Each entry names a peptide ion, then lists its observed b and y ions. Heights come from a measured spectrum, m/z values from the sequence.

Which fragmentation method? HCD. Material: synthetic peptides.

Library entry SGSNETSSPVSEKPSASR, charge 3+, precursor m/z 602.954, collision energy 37
m/z: 145.061 | I: 294 b2
m/z: 175.119 | I: 105 y1
m/z: 232.093 | I: 101 b3
m/z: 259.140 | I: 70 y5++
m/z: 323.188 | I: 55 y6++
m/z: 346.136 | I: 41 b4
m/z: 420.220 | I: 85 y4
m/z: 431.225 | I: 134 y8++
m/z: 480.759 | I: 127 y9++
m/z: 517.273 | I: 999 y5
m/z: 529.285 | I: 847 y10++
m/z: 572.801 | I: 382 y11++
m/z: 616.318 | I: 220 y12++
m/z: 645.368 | I: 220 y6
m/z: 666.841 | I: 240 y13++
m/z: 731.363 | I: 121 y14++
m/z: 774.410 | I: 146 y7
m/z: 861.442 | I: 613 y8
m/z: 960.511 | I: 106 y9
m/z: 1057.564 | I: 387 y10
m/z: 1144.596 | I: 51 y11
m/z: 1231.628 | I: 51 y12

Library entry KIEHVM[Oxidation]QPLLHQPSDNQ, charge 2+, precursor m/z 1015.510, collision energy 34
m/z: 147.076 | I: 109 y1
m/z: 242.186 | I: 28 b2
m/z: 261.119 | I: 106 y2
m/z: 371.229 | I: 36 b3
m/z: 376.146 | I: 38 y3
m/z: 463.178 | I: 56 y4
m/z: 508.288 | I: 182 b4
m/z: 526.262 | I: 31 y9++
m/z: 560.231 | I: 999 y5
m/z: 603.339 | I: 32 b10++
m/z: 607.356 | I: 221 b5
m/z: 671.869 | I: 72 b11++
m/z: 688.290 | I: 115 y6
m/z: 735.898 | I: 69 b12++
m/z: 825.349 | I: 162 y7
m/z: 882.450 | I: 107 b7
m/z: 885.454 | I: 45 b15++
m/z: 938.433 | I: 34 y8
m/z: 1092.587 | I: 39 b9
m/z: 1148.569 | I: 114 y10
m/z: 1205.671 | I: 94 b10
m/z: 1342.730 | I: 58 b11
m/z: 1470.789 | I: 46 b12

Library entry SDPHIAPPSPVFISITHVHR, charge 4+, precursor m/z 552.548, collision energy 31
m/z: 175.119 | I: 270 y1
m/z: 203.066 | I: 83 b2
m/z: 274.656 | I: 97 y4++
m/z: 300.119 | I: 39 b3
m/z: 311.153 | I: 112 b6++
m/z: 312.178 | I: 226 y2
m/z: 325.180 | I: 125 y5++
m/z: 359.680 | I: 563 b7++
m/z: 381.722 | I: 48 y6++
m/z: 408.206 | I: 138 b8++
m/z: 411.246 | I: 215 y3
m/z: 425.238 | I: 377 y7++
m/z: 435.919 | I: 440 y11+++
m/z: 437.178 | I: 189 b4
m/z: 451.722 | I: 96 b9++
m/z: 481.780 | I: 290 y8++
m/z: 500.248 | I: 37 b10++
m/z: 529.632 | I: 107 y14+++
m/z: 548.305 | I: 477 y4
m/z: 550.262 | I: 240 b5
m/z: 555.314 | I: 999 y9++
m/z: 604.849 | I: 291 y10++
m/z: 621.299 | I: 871 b6
m/z: 649.353 | I: 472 y5
m/z: 653.375 | I: 612 y11++
m/z: 696.891 | I: 140 y12++
m/z: 718.352 | I: 227 b7
m/z: 745.417 | I: 98 y13++
m/z: 762.437 | I: 195 y6
m/z: 793.944 | I: 93 y14++
m/z: 849.469 | I: 728 y7
m/z: 902.437 | I: 144 b9
m/z: 962.553 | I: 228 y8
m/z: 1098.558 | I: 11 b11
m/z: 1109.621 | I: 195 y9
m/z: 1208.690 | I: 19 y10